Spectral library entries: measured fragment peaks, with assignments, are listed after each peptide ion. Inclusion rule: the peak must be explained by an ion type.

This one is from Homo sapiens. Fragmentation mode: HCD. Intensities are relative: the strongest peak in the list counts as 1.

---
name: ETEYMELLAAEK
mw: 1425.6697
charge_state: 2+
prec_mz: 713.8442
masses: [129.1029,130.0870,136.0764,147.1133,201.0879,203.1035,213.0878,231.0985,258.1458,261.0915,265.1186,267.1178,272.1256,276.1565,293.1150,295.1113,342.1311,347.1941,360.1450,374.1764,385.2088,406.1452,418.2316,424.1557,505.1950,531.3169,636.2308,644.4014,755.4319,765.2762,773.4439,904.4846,1067.5500,1196.5918]
heights: [0.221,0.129,1.000,0.249,0.082,0.145,0.459,0.173,0.286,0.236,0.106,0.135,0.068,0.212,0.185,0.068,0.501,0.480,0.100,0.144,0.117,0.073,0.747,0.086,0.388,0.536,0.111,0.586,0.196,0.107,0.827,0.799,0.357,0.104]
assignment: ["y1-18","y1-17","Y immonium","y1","int. AE","a2","b2-18","b2","y2-18","int. ME","int. EY-28","int. YM-28","int. AAE","y2","int. EY","int. YM","b3-18","y3","b3","int. MEL","int. LAAE","int. EYM-18","y4","int. EYM","b4-18","y5","b5-18","y6","y7-18","b6-18","y7","y8","y9","y10"]
Confidence: 0.99

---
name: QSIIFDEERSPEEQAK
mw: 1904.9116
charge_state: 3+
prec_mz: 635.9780
masses: [120.0816,129.1028,130.0868,147.1133,188.1035,198.0883,199.0721,199.1814,201.1241,216.0985,218.1508,227.1761,311.1720,312.1536,328.1978,329.1826,346.2094,424.2562,425.2405,472.7455,475.2544,537.2661,601.7879,629.9764,650.7894,659.3008,686.3528,701.3464,707.3401,724.3235,732.8357,771.8569,772.3555,788.3745,789.3787,835.8915,845.9225,871.9051,889.4362]
heights: [0.074,0.117,0.048,0.099,0.052,0.126,0.031,0.050,0.024,0.072,0.088,0.030,0.102,0.046,0.028,0.079,0.037,0.034,0.064,0.023,0.047,0.097,0.161,0.736,0.025,0.340,0.045,0.047,0.050,0.046,1.000,0.080,0.163,0.024,0.490,0.055,0.207,0.031,0.107]
assignment: ["F immonium","y1-18","y1-17","y1","a2","b2-18","b2-17","int. II-28","y2-17","b2","y2","int. II","b3-18","b3-17","y3-18","b3","y3","b4-18","b4-17","y8^2+","y4","y9^2+","y10^2+","precursor-18^3+","y11-17^2+","y11^2+","b6-18","y6","b12-18^2+","y12-17^2+","y12^2+","b13-18^2+","b13-17^2+","y7","y13^2+","b14-18^2+","y14^2+","b15-17^2+","y15^2+"]
Confidence: 0.99

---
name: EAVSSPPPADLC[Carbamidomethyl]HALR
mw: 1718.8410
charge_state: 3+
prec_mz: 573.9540
masses: [141.1020,157.0968,159.1122,167.0807,167.1176,169.0968,173.0917,175.1187,183.0759,185.0915,187.1071,195.1123,201.0866,282.1438,284.1247,288.2014,300.1548,359.2385,369.1732,381.1753,442.7241,478.2368,496.3008,526.7679,623.8204,656.3287,769.4149,884.4362,955.4779,1052.5286,1149.5800]
heights: [0.090,0.284,0.055,0.070,0.119,0.181,0.573,0.244,0.313,0.194,0.104,0.191,0.887,0.237,0.100,0.127,0.081,0.085,0.071,0.112,0.077,0.157,0.137,1.000,0.590,0.162,0.277,0.164,0.178,0.964,0.590]
assignment: ["int. PA-28","int. SP-28","int. VS-28","int. SP-18","int. PP-28","int. PA","a2","y1","b2-18","int. SP","int. VS","int. PP","b2","b3-18","int. PAD","y2","b3","y3","b4-18","int. PPAD","y7^2+","y8^2+","y4","y9^2+","y11^2+","y5","y6","y7","y8","y9","y10"]
Confidence: 0.99

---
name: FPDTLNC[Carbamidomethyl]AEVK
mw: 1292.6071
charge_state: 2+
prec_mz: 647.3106
masses: [120.0805,129.1018,130.0858,147.1123,185.0913,213.0860,217.0808,217.1326,228.1696,245.1274,246.1801,275.0794,296.1227,314.1332,342.1431,346.1166,357.2123,360.1541,361.1157,375.2219,427.2172,433.2068,446.2591,458.7294,460.1827,461.1999,475.1591,541.2600,564.7695,573.7743,606.2889,638.3024,701.2867,703.3045,720.3312,833.4150,848.3557,934.4627,1031.4771,1032.4646,1048.4364,1049.4886,1146.5409]
heights: [0.937,0.245,0.201,0.359,0.165,0.438,0.076,0.402,0.036,0.218,0.474,0.030,0.088,0.185,0.027,0.021,0.033,0.135,0.080,0.069,0.076,0.024,0.102,0.019,0.024,0.034,0.035,0.028,0.361,1.000,0.193,0.041,0.020,0.026,0.470,0.280,0.029,0.423,0.030,0.066,0.035,0.648,0.223]
assignment: ["F immonium","y1-18","y1-17","y1","int. PD-28","int. PD","int. DT","a2","y2-18","b2","y2","int. NC[Carbamidomethyl]","int. PDT-18","int. PDT","b3-18","int. NC[Carbamidomethyl]A","y3-18","b3","int. C[Carbamidomethyl]AE","y3","int. PDTL","a4","y4","y8-18^2+","int. C[Carbamidomethyl]AEV","b4","int. NC[Carbamidomethyl]AE","int. PDTLN","y10-18^2+","y10^2+","y5","precursor-18^2+","int. PDTLNC[Carbamidomethyl]","y6-17","y6","y7","b7","y8","y9-18","y9-17","b9","y9","y10"]
Confidence: 0.99

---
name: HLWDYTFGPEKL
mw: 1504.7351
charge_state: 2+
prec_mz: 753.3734
masses: [110.0713,120.0807,127.0865,136.0757,155.0811,159.0920,223.1547,227.1018,240.1344,251.1495,258.1452,260.1962,284.1225,337.1857,355.1973,412.2182,415.1938,419.2145,437.2301,486.2912,543.3126,552.2549,687.3242,690.3823,715.3164,791.4257,798.3596,816.3633,945.4302,954.4854,1020.4532,1069.5151,1255.5988,1368.6671]
heights: [1.000,0.434,0.067,0.136,0.105,0.060,0.924,0.196,0.132,0.820,0.030,0.260,0.158,0.037,0.160,0.118,0.030,0.073,0.070,0.104,0.229,0.103,0.071,0.147,0.067,0.073,0.091,0.034,0.032,0.082,0.088,0.096,0.216,0.094]
assignment: ["H immonium","F immonium","int. GP-28","Y immonium","int. GP","W immonium","a2","int. PE","int. EK-18","b2","int. EK","y2","int. GPE","y6-17^2+","int. PEK","int. GPEK","int. LWD","b3-18","b3","y4","y5","b4","a5","y6","b5","y7","b6-18","b6","b7-18","y8","b8","y9","y10","y11"]
Confidence: 0.99

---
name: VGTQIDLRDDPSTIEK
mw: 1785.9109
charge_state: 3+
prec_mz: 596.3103
masses: [129.1021,130.0861,141.0658,147.1124,157.0968,159.0760,187.1437,212.1022,215.1384,230.1132,240.1339,258.1441,269.1235,276.1547,287.1342,389.2383,500.2432,557.2845,587.3080,644.8213,674.3704,701.3627,756.8790,765.3927,765.8917,835.4231,844.4274]
heights: [0.991,0.538,0.170,0.821,0.465,0.134,0.185,0.181,0.131,0.269,0.344,0.966,0.273,0.577,0.159,0.228,0.441,0.135,0.722,0.231,1.000,0.306,0.171,0.148,0.161,0.146,0.437]
assignment: ["a2","y1-17","int. GT-18","y1","b2","int. GT","int. TI-28","int. TQ-18","int. TI","int. TQ","b3-18","b3","int. GTQ-18","y2","int. GTQ","y3","int. DLRD","b10^2+","y10^2+","y11^2+","y6","y12^2+","y13-17^2+","y13^2+","y13^2+ 13C","y15-18^2+","y15^2+"]
Confidence: 0.99